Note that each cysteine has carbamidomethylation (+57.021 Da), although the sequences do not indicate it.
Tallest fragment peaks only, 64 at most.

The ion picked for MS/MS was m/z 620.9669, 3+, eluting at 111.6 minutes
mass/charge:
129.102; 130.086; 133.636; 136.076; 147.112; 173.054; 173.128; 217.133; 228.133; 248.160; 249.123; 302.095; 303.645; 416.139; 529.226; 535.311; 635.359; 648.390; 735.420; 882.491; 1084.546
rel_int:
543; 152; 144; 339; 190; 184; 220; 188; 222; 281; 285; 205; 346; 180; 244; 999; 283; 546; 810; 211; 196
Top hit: N[Deamidated]GENLFTSDFSISSITK (high)
Elemental formula: C81H125N19O31
Theoretical neutral mass: 1859.8789 Da
Error: -0.0 ppm
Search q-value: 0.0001
Protein: Signal peptidase I (lepB, Q8DTX9)
Location: 113-129
Protein's organism: Streptococcus mutans
Measured neutral mass: 1859.879 Da
Marked peaks: y1-H2O (129.102), y1-NH3 (130.086), y1 (147.112), b2 (173.054), int. NL (228.133), y2 (248.160), int. FT (249.123), b3 (302.095), b4 (416.139), b5 (529.226), y5 (535.311), y6 (648.390), y7 (735.420), y8 (882.491), y10 (1084.546)

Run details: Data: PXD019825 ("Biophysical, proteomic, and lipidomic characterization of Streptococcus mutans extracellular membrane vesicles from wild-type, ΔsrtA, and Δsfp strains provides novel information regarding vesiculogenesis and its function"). The sample was taken from Streptococcus mutans serotype C. Protein digestion was performed with trypsin. MS/MS acquired on Q Exactive HF.